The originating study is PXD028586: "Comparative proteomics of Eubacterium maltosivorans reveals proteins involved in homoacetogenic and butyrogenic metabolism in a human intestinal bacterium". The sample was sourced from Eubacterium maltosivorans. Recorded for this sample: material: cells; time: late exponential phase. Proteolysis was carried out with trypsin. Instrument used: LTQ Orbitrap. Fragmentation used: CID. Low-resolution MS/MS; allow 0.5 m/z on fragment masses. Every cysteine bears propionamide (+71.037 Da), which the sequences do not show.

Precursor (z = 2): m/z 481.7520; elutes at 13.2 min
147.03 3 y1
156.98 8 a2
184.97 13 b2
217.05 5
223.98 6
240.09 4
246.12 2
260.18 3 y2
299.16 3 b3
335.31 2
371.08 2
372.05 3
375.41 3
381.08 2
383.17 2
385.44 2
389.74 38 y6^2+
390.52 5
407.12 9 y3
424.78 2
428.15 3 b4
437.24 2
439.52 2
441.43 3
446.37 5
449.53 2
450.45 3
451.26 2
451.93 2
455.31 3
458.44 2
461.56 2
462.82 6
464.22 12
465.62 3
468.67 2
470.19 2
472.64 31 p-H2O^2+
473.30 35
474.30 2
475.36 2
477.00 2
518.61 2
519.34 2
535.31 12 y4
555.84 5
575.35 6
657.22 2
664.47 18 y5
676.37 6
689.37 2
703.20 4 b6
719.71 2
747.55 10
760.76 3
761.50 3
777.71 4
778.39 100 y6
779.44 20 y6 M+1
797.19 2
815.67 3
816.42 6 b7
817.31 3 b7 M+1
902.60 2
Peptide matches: {"AINEQM[+15.9949]LK": 0.99}
Mods: oxidation on M6
Theoretical neutral mass: 961.4903 Da
Intensity explained: 59%
Cleavages seen: 6 of 7
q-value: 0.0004
Source protein: Propanediol dehydratase medium subunit PduD (pduD, A0A4P9C8G2)
Location: 2-9
Organism: Eubacterium maltosivorans